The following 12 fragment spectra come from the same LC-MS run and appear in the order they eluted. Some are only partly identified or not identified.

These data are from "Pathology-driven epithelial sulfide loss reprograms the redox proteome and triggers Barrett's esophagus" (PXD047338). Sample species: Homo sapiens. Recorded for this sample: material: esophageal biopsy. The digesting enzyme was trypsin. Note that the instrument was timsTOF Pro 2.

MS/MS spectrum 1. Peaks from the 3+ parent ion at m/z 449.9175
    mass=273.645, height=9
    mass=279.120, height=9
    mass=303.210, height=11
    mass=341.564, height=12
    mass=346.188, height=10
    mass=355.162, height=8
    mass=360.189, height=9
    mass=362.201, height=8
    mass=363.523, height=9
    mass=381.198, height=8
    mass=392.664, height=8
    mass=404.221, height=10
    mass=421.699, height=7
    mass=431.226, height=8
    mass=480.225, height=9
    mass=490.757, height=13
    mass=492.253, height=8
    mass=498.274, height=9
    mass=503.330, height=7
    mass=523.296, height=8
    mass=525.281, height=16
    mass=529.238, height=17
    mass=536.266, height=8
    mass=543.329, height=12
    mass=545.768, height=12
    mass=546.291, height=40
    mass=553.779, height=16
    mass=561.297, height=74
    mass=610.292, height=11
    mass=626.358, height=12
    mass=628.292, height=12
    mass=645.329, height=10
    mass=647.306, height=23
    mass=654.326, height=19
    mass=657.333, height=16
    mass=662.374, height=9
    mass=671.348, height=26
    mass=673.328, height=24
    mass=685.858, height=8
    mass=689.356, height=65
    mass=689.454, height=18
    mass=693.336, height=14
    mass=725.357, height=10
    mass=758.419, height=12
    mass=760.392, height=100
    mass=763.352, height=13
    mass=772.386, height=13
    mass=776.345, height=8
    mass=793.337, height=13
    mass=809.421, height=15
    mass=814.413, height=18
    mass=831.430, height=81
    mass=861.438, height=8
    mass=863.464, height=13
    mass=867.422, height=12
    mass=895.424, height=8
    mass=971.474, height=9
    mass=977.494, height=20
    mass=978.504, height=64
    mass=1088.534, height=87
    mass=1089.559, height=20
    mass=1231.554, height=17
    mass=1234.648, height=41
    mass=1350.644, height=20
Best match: IKQFAAQEEKR [99%]
Backbone bonds with an ion: 8 of 10 | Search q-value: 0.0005 | Neutral mass: 1346.731 Da
Matched peaks:
| m/z | ion |
|---|---|
| 760.392 | y6 |
| 831.430 | y7 |
| 561.297 | y4 |
| 689.356 | y5 |
| 978.504 | y8 |
| 1234.648 | y10 |
| 671.348 | y5-H2O |
| 553.779 | y9++ |
| 303.210 | y2 |

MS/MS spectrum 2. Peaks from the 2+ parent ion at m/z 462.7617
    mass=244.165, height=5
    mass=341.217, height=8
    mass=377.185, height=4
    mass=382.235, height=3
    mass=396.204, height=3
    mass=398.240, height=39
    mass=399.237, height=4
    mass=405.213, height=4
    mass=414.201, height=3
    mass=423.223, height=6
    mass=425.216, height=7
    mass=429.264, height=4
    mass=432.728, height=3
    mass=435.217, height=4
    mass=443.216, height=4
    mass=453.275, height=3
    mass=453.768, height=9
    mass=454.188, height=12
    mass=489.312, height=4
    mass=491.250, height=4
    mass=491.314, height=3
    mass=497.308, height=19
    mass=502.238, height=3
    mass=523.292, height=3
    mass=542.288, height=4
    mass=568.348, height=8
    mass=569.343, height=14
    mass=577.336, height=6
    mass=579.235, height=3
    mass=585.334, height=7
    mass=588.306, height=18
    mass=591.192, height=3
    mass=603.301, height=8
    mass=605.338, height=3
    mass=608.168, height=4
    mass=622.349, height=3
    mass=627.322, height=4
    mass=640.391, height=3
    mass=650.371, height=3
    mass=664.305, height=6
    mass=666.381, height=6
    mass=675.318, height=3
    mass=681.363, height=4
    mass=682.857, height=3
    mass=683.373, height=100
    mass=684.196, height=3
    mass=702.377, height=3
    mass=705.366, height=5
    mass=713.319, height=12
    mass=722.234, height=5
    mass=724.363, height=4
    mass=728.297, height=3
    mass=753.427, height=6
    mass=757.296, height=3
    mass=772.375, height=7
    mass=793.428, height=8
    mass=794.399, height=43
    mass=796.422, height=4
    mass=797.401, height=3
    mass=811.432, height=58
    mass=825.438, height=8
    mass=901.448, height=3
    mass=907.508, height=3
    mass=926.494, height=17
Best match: LQDAVGPPK [98%]
Backbone bonds with an ion: 7 of 8 | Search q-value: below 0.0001 | Neutral mass: 923.509 Da
Matched peaks:
| m/z | ion |
|---|---|
| 683.373 | y7 |
| 811.432 | y8 |
| 794.399 | y8-NH3 |
| 398.240 | y4 |
| 497.308 | y5 |
| 568.348 | y6 |
| 341.217 | y3 |
| 793.428 | y8-H2O |
| 244.165 | y2 |
| 681.363 | b7 |
| 414.201 | int QDAV |

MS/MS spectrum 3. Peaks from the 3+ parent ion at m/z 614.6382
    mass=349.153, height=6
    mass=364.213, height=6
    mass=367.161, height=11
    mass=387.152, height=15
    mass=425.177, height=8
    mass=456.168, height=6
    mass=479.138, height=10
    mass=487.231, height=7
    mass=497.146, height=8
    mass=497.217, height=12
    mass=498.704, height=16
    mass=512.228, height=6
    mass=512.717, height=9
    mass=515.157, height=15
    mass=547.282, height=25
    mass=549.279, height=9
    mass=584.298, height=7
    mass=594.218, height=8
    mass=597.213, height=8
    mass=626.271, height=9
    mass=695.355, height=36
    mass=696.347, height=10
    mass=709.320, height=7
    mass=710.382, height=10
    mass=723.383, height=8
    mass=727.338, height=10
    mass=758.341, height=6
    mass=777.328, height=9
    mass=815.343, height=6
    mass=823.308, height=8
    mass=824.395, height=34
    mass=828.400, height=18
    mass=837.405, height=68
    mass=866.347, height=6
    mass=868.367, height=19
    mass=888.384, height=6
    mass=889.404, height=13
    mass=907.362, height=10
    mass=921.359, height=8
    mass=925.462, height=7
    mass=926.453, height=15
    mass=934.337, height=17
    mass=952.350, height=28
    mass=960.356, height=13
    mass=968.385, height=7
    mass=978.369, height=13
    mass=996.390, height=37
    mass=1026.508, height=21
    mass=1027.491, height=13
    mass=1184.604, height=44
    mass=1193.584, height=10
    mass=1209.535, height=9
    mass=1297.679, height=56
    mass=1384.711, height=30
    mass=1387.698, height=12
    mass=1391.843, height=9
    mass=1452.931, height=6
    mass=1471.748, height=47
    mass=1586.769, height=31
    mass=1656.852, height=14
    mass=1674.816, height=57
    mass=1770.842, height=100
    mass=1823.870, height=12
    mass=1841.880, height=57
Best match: APSDSSLGTPSDGRPELR [90%]
Backbone bonds with an ion: 8 of 17 | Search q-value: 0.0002 | Neutral mass: 1840.893 Da
Matched peaks:
| m/z | ion |
|---|---|
| 1770.842 | y17 |
| 837.405 | y16++ |
| 1841.880 | precursor |
| 1297.679 | y12 |
| 1471.748 | y14 |
| 1184.604 | y11 |
| 1586.769 | y15 |
| 1384.711 | y13 |
| 828.400 | y16-H2O++ |
| 387.152 | int PSDS |
| 364.213 | y6++ |

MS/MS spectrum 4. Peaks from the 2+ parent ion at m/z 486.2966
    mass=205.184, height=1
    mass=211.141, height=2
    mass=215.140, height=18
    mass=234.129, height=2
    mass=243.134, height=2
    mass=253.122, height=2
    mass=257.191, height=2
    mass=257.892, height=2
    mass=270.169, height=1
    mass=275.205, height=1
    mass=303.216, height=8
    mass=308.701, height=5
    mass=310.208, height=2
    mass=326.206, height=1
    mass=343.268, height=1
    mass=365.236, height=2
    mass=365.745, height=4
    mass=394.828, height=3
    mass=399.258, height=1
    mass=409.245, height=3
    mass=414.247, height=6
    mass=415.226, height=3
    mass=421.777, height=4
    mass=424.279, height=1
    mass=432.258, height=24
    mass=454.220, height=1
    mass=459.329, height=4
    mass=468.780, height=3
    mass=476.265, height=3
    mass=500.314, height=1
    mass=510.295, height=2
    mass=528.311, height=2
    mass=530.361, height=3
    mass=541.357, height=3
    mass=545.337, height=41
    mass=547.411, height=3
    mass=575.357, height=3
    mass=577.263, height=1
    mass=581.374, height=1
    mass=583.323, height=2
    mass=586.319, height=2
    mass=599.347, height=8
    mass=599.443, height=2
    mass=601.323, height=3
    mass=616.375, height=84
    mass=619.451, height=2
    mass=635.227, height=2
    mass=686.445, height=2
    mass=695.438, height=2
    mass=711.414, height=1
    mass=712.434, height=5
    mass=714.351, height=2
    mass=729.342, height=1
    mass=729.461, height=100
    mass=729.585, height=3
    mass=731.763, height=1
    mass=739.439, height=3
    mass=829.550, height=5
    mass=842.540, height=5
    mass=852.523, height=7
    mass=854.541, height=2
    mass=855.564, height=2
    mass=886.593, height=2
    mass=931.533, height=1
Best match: ELLALEKR [99%]
Backbone bonds with an ion: 6 of 7 | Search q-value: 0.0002 | Neutral mass: 970.579 Da
Matched peaks:
| m/z | ion |
|---|---|
| 729.461 | y6 |
| 616.375 | y5 |
| 545.337 | y4 |
| 432.258 | y3 |
| 215.140 | a2 |
| 599.347 | y5-NH3 |
| 303.216 | y2 |
| 414.247 | y3-H2O |
| 712.434 | y6-NH3 |
| 842.540 | y7 |
| 421.777 | y7++ |
| 415.226 | y3-NH3 |
| 409.245 | b4-H2O |
| 243.134 | b2 |
| 365.236 | y6++ |
| 528.311 | y4-NH3 |

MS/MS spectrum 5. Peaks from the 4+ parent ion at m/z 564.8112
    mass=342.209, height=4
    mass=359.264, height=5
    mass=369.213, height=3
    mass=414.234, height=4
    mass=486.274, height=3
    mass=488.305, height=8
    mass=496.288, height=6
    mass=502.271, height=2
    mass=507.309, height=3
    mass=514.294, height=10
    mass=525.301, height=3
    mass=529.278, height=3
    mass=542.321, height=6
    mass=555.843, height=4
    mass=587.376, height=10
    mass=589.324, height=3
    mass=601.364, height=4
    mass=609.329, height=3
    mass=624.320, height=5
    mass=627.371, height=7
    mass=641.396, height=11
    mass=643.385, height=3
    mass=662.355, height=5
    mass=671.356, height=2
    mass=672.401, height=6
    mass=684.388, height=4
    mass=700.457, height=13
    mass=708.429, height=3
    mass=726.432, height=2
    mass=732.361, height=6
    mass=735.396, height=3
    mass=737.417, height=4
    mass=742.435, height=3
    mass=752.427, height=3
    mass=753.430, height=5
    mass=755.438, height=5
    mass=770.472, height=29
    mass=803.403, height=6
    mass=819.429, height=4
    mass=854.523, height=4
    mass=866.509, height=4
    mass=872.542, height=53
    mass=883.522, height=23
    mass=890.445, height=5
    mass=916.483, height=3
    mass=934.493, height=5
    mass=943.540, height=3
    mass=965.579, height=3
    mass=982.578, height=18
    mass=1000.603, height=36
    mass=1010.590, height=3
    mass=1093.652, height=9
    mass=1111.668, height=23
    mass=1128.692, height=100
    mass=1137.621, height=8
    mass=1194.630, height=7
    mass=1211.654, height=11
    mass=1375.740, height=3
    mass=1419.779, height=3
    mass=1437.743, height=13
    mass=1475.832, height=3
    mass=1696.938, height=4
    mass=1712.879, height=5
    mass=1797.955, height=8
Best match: NSRPRPASLGTGKDFAGIQVGK [90%]
Backbone bonds with an ion: 8 of 21 | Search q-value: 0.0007 | Neutral mass: 2255.216 Da
Matched peaks:
| m/z | ion |
|---|---|
| 1437.743 | b14 |
| 1137.621 | b11 |
| 1194.630 | b12 |
| 672.401 | y7 |
| 934.493 | y9 |
| 1712.879 | b17 |
| 819.429 | b16-H2O++ |
| 414.234 | y4-NH3 |
| 601.364 | y6 |
| 916.483 | y9-H2O |
| 609.329 | b18+++ |

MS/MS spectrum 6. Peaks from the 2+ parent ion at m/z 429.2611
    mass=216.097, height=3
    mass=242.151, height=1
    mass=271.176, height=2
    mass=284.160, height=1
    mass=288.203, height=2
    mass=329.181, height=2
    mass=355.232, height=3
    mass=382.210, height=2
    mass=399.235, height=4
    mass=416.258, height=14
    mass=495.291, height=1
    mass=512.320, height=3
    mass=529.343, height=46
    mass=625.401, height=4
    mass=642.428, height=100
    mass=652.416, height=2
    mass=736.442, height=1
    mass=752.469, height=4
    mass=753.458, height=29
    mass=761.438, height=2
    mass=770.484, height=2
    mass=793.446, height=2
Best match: SQLLQLR [99%]
Backbone bonds with an ion: 5 of 6 | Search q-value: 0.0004 | Neutral mass: 856.508 Da
Matched peaks:
| m/z | ion |
|---|---|
| 642.428 | y5 |
| 529.343 | y4 |
| 753.458 | y6-NH3 |
| 416.258 | y3 |
| 625.401 | y5-NH3 |
| 399.235 | y3-NH3 |
| 355.232 | int QLL |
| 216.097 | b2 |
| 512.320 | y4-NH3 |
| 288.203 | y2 |
| 770.484 | y6 |
| 329.181 | b3 |
| 271.176 | y2-NH3 |
| 242.151 | int QL |

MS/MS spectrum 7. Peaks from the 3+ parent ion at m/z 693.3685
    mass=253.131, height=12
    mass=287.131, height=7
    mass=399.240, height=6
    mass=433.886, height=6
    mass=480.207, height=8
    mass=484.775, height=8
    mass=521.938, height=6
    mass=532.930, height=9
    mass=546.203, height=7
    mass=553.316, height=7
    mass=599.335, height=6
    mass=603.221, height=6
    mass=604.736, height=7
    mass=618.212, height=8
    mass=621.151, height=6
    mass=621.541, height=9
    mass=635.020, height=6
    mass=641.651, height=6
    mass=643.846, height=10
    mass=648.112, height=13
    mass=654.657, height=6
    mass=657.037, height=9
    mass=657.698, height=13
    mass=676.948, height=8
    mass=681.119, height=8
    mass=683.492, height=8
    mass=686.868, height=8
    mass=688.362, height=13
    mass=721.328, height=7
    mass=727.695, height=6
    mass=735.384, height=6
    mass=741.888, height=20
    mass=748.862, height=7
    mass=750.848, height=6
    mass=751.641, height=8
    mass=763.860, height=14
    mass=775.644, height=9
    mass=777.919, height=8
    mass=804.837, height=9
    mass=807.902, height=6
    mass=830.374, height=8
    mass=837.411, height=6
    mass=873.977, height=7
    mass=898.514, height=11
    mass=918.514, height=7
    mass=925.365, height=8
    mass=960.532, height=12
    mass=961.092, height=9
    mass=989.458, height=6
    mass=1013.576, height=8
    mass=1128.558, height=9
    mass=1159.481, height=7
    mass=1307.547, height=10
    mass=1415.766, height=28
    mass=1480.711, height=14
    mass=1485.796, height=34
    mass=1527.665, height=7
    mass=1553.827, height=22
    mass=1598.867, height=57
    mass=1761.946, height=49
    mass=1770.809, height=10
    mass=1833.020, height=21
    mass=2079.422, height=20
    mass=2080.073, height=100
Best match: ASSAYLAAAEDKDRLELVR [90%]
Backbone bonds with an ion: 5 of 18 | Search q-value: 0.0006 | Neutral mass: 2077.084 Da
Matched peaks:
| m/z | ion |
|---|---|
| 1598.867 | y14 |
| 1761.946 | y15 |
| 1485.796 | y13 |
| 1833.020 | y16 |
| 960.532 | y17++ |
| 480.207 | b5 |
| 837.411 | b16-H2O++ |

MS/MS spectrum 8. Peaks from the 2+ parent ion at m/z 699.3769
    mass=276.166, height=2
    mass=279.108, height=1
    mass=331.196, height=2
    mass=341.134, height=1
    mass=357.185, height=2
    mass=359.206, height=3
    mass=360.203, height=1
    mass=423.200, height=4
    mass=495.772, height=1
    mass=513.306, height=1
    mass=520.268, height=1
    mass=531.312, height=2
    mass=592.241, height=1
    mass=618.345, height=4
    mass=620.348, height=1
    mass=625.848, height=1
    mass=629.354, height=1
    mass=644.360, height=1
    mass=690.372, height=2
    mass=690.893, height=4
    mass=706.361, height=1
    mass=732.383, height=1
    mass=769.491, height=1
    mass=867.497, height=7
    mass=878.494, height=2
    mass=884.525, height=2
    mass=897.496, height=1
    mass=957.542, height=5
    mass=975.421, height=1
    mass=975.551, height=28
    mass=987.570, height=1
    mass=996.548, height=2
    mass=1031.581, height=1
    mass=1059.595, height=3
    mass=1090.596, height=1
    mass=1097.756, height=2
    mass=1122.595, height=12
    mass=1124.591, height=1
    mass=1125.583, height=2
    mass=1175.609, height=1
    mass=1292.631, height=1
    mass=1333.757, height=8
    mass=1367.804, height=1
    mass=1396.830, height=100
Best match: FKM[Oxidation]PFLSISSPK [99%]
Backbone bonds with an ion: 7 of 11 | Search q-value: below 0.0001 | Neutral mass: 1396.739 Da
Matched peaks:
| m/z | ion |
|---|---|
| 975.551 | y9 |
| 1122.595 | y10 |
| 957.542 | y9-H2O |
| 618.345 | y6 |
| 423.200 | b3 |
| 359.206 | b3-CH4SO |
| 531.312 | y5 |
| 878.494 | y8 |
| 331.196 | y3 |
| 276.166 | b2 |
| 690.372 | precursor-H2O++ |
| 625.848 | y11++ |
| 1090.596 | b10-CH4SO |
| 513.306 | y5-H2O |
| 520.268 | b4 |

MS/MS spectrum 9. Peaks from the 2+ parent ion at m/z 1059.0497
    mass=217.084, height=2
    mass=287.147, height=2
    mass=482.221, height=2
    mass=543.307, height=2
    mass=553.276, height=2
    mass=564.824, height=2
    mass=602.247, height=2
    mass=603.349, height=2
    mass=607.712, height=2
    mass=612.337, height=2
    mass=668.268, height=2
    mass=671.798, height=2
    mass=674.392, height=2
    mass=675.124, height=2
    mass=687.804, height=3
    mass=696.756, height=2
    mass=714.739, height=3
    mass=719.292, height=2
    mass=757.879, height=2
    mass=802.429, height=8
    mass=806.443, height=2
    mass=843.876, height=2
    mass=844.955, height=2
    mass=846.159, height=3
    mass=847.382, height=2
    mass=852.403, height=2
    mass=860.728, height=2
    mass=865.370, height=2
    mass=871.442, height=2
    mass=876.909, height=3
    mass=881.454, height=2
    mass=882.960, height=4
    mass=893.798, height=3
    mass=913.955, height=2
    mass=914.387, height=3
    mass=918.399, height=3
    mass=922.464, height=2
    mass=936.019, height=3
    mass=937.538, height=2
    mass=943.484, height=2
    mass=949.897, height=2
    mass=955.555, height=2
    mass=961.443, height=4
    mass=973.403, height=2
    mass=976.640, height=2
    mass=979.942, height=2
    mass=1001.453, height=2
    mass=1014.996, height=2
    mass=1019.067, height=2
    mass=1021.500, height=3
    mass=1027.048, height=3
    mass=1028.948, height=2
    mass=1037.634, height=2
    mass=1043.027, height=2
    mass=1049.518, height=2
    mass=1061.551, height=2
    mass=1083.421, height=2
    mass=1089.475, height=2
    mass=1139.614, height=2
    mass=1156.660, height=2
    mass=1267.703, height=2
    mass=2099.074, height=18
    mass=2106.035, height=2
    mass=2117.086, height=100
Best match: LELNSM[Oxidation]QEQLIQAQNTLK [90%]
Backbone bonds with an ion: 6 of 17 | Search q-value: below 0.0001 | Neutral mass: 2116.085 Da
Matched peaks:
| m/z | ion |
|---|---|
| 802.429 | y7 |
| 961.443 | b8 |
| 1027.048 | precursor-CH4SO++ |
| 1267.703 | y11-H2O |
| 603.349 | y5 |
| 1089.475 | b9 |
| 1156.660 | y10 |
| 674.392 | y6 |
| 881.454 | y15++ |

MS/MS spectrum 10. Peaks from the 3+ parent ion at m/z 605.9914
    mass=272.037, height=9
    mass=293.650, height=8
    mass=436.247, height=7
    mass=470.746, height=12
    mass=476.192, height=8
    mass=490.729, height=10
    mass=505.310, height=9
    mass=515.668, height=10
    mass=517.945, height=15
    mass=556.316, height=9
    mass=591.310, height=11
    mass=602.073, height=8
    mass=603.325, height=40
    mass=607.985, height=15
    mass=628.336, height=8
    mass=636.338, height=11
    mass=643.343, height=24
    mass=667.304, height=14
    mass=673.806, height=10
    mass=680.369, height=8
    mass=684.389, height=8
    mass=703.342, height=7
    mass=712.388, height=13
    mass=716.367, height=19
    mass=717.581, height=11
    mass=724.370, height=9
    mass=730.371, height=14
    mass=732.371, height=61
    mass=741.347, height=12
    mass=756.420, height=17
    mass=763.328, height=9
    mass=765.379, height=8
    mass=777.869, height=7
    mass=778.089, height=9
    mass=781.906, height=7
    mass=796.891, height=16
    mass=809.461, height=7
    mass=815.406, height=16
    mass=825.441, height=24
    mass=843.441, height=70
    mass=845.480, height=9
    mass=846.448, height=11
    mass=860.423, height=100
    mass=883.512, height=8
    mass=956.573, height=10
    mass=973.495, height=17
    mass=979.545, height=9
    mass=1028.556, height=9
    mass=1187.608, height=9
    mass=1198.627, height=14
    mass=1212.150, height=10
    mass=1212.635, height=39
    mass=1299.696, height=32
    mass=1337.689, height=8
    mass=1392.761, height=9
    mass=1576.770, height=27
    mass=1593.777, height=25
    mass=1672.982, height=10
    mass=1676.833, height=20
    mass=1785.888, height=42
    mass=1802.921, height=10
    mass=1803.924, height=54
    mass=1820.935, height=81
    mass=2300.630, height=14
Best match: GALKESGLSIQEWELR [90%]
Backbone bonds with an ion: 6 of 15 | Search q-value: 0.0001 | Neutral mass: 1814.952 Da
Matched peaks:
| m/z | ion |
|---|---|
| 860.423 | y6 |
| 843.441 | b9 |
| 732.371 | y5 |
| 603.325 | y4 |
| 1212.635 | y10-H2O |
| 643.343 | b7 |
| 825.441 | b9-H2O |
| 756.420 | b8 |
| 973.495 | y7 |
| 293.650 | y4-NH3++ |

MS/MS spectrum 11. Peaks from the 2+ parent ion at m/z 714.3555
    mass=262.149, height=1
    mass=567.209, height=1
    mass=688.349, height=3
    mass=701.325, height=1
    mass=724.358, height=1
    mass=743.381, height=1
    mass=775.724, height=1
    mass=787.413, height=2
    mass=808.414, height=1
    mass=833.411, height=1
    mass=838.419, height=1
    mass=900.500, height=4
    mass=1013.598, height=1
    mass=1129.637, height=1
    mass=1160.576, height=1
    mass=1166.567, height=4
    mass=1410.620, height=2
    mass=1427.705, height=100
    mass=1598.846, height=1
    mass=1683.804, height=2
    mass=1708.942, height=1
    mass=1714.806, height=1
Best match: [Gln->pyro-Glu]-QRDVLEVLDDSR [90%]
Backbone bonds with an ion: 4 of 11 | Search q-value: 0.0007 | Neutral mass: 1426.696 Da
Matched peaks:
| m/z | ion |
|---|---|
| 1427.705 | precursor |
| 1166.567 | b10 |
| 833.411 | y7 |
| 724.358 | b6 |
| 262.149 | y2 |
| 1160.576 | y10 |

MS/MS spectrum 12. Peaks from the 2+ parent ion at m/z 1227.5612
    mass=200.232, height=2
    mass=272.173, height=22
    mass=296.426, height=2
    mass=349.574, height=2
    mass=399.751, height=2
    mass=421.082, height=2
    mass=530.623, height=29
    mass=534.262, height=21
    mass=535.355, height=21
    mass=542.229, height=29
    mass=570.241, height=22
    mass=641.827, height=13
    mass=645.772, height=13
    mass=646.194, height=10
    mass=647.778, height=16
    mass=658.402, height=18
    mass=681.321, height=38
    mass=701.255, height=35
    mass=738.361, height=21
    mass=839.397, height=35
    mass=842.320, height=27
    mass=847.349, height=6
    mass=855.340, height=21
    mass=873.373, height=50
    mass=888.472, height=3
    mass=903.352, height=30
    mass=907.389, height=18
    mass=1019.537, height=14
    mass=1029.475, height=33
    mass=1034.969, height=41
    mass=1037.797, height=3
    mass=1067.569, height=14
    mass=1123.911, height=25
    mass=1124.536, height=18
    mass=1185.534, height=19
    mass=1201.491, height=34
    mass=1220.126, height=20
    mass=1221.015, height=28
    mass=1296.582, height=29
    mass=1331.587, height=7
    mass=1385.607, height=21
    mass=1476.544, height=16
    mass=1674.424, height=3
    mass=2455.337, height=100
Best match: [Gln->pyro-Glu]-QGTSGGVDTSSEQIATLTGFPDFR [60%]
Neutral mass: 2453.108 Da
Matched peaks:
| m/z | ion |
|---|---|
| 873.373 | b10 |
| 681.321 | y5 |
| 839.397 | y7 |
| 570.241 | b7 |
| 534.262 | y4 |
| 738.361 | y6 |
| 855.340 | b10-H2O |